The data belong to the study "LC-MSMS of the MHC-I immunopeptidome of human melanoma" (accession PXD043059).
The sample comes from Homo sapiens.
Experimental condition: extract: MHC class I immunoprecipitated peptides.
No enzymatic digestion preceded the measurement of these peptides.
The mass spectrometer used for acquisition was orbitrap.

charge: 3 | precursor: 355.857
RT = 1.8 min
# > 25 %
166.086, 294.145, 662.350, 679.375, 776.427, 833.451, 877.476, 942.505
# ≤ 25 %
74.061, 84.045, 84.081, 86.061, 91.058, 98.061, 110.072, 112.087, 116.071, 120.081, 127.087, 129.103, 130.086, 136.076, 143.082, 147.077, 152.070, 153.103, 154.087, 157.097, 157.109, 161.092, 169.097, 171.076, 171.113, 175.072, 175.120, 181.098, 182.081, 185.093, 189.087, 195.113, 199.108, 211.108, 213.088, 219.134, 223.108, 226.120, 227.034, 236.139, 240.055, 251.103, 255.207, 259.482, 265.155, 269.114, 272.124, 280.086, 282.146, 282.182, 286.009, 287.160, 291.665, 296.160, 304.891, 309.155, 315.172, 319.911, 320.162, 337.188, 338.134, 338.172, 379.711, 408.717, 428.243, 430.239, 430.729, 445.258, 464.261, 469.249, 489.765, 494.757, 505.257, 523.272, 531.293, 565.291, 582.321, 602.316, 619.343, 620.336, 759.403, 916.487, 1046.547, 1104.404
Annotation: 175.120: y1 +R, 445.258: y3 +NR, 582.321: y4 +H, 291.665: y4²⁺, 679.375: y5 +P, 776.427: y6 +P, 259.482: y6³⁺, 877.476: y7 +T, 489.765: y8²⁺ +T, 189.087: b2 +ST, 157.109: y1-H2O, 565.291: y4-NH3, 662.350: y5-NH3, 759.403: y6-NH3, 430.239: y7-H2O²⁺, 430.729: y7-NH3²⁺, 171.076: b2-H2O, 272.124: b3-H2O, 161.092: a2, 171.113: TP-CO internal, 181.098: TP-H2O internal, 195.113: PP internal, 199.108: TP internal, 296.160: TPP internal, 602.316: PPHNR internal, 74.061: imm(T), 110.072: imm(H), 112.087: imm(R-NH3)
Putative peptide: STTPPHNRR
Confidence: secure
Modified residues: none | Chemical formula: C43H72N18O14 | Cleavages seen: 7 of 8 | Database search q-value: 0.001 | Protein: Ral GTPase-activating protein subunit beta (RALGAPB, Q86X10) | Location: 377-385 | Residues the ladder does not order: N7-R8